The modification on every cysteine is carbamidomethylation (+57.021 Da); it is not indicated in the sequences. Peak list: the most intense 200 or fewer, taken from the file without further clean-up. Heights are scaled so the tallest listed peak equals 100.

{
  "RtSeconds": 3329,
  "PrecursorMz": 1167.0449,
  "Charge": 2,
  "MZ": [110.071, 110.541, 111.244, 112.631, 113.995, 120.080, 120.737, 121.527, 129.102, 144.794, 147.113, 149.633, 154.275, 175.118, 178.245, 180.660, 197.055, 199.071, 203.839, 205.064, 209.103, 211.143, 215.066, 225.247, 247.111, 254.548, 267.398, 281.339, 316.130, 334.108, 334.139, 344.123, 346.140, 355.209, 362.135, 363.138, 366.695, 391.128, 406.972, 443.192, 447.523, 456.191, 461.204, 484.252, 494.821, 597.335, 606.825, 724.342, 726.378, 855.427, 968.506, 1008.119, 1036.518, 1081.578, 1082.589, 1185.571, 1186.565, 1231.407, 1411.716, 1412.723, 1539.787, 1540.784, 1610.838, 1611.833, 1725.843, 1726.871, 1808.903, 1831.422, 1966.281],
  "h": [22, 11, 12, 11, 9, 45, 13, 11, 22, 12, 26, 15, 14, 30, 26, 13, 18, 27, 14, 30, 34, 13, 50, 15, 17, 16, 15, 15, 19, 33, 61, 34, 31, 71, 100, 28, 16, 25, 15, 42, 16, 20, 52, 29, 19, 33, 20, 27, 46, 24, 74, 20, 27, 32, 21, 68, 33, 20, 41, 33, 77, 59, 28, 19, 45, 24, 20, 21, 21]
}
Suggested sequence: [+42.0106]-DGFVM[+15.9949]GEGAGCLILEELEHAK (0.80)
Peaks accounted for: {"110.071": "imm. H", "120.080": "imm. F", "129.102": "y1-H2O", "147.113": "y1", "197.055": "b2-H2O", "205.064": "int. M[+15.9949]G", "209.103": "int. HA", "215.066": "b2", "247.111": "int. VM[+15.9949]", "334.108": "int. M[+15.9949]GE", "334.139": "a3", "344.123": "b3-H2O", "355.209": "y3", "362.135": "b3", "363.138": "b3 isotope", "391.128": "int. M[+15.9949]GEG", "443.192": "b4-H2O", "461.204": "b4", "484.252": "y4", "597.335": "y5", "726.378": "y6", "855.427": "y7", "968.506": "y8", "1081.578": "y9", "1082.589": "y9 isotope", "1411.716": "y12", "1412.723": "y12 isotope", "1539.787": "y14", "1540.784": "y14 isotope", "1725.843": "y16"}

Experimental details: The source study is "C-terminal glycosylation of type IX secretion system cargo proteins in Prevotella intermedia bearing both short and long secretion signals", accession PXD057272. Organism of origin: Prevotella intermedia ATCC 25611 = DSM 20706. Conditions of this sample: strain: ATCC 25611; medium: brain-heart infusion and tryptic soy broth with hemin, vitamin K and cysteine; time: 24 h growth. Protease for the digest: trypsin. The data come from Orbitrap Fusion Lumos.